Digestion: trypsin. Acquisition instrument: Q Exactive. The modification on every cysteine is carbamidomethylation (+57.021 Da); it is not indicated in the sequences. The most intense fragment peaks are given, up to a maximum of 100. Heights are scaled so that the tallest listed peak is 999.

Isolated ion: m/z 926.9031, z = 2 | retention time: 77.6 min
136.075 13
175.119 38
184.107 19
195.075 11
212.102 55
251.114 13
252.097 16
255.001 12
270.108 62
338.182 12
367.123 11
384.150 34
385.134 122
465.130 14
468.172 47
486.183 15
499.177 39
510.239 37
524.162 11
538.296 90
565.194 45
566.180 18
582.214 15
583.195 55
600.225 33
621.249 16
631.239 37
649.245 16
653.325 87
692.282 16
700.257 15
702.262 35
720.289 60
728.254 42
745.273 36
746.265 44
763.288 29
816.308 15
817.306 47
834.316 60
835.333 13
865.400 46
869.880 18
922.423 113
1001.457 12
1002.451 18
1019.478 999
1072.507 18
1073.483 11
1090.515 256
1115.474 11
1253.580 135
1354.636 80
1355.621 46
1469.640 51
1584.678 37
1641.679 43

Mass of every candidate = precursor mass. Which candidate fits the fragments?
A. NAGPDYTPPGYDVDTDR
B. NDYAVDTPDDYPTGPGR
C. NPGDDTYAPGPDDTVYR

Answer: C, NPGDDTYAPGPDDTVYR.

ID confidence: 0.99
Fragment matches:
  136.075 Y immonium
  175.119 y1
  184.107 a2
  195.075 b2-NH3
  212.102 b2
  251.114 b3-H2O
  252.097 b3-NH3
  270.108 internal-PGD
  338.182 y2
  367.123 b4-NH3
  384.150 b4
  385.134 internal-PGDD
  486.183 internal-PGDDT
  499.177 b5
  510.239 y9(2+)
  538.296 y4
  582.214 b6-H2O
  583.195 b6-NH3
  600.225 b6
  649.245 internal-PGDDTY
  653.325 y5
  745.273 b7-H2O
  746.265 b7-NH3
  763.288 b7
  816.308 b8-H2O
  817.306 b8-NH3
  834.316 b8
  865.400 y7
  869.880 y16(2+)
  922.423 y8
  1001.457 y9-H2O
  1002.451 y9-NH3
  1019.478 y9
  1072.507 y10-H2O
  1073.483 y10-NH3
  1090.515 y10
  1253.580 y11
  1354.636 y12
  1469.640 y13
  1584.678 y14